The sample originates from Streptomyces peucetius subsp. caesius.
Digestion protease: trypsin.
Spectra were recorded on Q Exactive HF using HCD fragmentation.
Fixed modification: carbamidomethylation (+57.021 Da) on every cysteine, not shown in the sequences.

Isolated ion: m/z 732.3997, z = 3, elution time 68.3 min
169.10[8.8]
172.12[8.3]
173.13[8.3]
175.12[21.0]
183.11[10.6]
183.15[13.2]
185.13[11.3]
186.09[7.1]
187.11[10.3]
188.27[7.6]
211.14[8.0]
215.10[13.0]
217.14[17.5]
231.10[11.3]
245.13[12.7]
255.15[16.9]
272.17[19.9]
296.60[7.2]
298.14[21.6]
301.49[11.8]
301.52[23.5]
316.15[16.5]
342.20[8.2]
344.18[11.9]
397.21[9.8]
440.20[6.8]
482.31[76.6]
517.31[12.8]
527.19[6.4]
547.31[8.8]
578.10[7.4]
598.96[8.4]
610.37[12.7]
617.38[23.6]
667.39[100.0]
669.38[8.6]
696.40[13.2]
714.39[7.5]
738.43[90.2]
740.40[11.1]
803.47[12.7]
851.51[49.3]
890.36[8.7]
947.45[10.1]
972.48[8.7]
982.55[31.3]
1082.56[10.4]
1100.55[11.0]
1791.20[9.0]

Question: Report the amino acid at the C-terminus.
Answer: It is arginine (R).

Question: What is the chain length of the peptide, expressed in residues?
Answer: Peptide length = 21 residues.

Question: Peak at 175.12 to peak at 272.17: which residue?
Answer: Between the peaks lies a gap of 97.05, matching proline (P), for which the residue mass is 97.05.

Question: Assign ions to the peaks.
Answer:
y1+ +R	175.12
y2+ +P	272.17
y4+ +PL	482.31
y5+ +Q	610.37
y6+ +G	667.39
y7+ +A	738.43
y8+ +L	851.51
y9+ +M	982.55
b2+ +VD	215.10
b3+ +T	316.15
b9+	972.48
b11+ +AG	1100.55
y2-NH3+	255.15
b3-H2O+	298.14
b4-H2O+	397.21
a2+	187.11
internal PL-CO	183.15
internal LA	185.13
internal GQ	186.09
internal PL	211.14
internal LM-CO	217.14
internal TE	231.10
internal LM	245.13
internal ELV	342.20
internal TEL	344.18

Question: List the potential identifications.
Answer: VDTVTELVDAGLMLAGQPLPR
Reliability: confident

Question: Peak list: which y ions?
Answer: y1, y2, y4, y5, y6, y7, y8 and y9.

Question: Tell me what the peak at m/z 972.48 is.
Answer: The annotation at m/z 972.48 is b9+, which stands for the first 9 residues (VDTVTELVD), charge 1+.

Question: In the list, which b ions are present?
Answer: b2, b3, b9 and b11.

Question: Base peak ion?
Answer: The peak at m/z 667.39 comes from y6+, that is, the last 6 residues (GQPLPR), charge 1+.